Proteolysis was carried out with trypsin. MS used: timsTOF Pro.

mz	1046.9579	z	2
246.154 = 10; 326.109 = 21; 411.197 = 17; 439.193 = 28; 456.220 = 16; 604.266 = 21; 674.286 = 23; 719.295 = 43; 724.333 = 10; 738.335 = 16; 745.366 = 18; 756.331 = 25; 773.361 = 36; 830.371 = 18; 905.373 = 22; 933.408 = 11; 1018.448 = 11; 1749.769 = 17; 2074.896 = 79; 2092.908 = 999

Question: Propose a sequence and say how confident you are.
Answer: GNGNIW(+31.99)VGGMGIWDDQDAR (probable)

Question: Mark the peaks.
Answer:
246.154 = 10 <y2>; 326.109 = 21 <b4-NH3>; 411.197 = 17 <none>; 439.193 = 28 <b5-NH3>; 456.220 = 16 <b5>; 604.266 = 21 <y5>; 674.286 = 23 <b6>; 719.295 = 43 <y6>; 724.333 = 10 <none>; 738.335 = 16 <none>; 745.366 = 18 <a7>; 756.331 = 25 <b7-NH3>; 773.361 = 36 <b7>; 830.371 = 18 <b8>; 905.373 = 22 <y7>; 933.408 = 11 <none>; 1018.448 = 11 <b10>; 1749.769 = 17 <none>; 2074.896 = 79 <none>; 2092.908 = 999 <parent>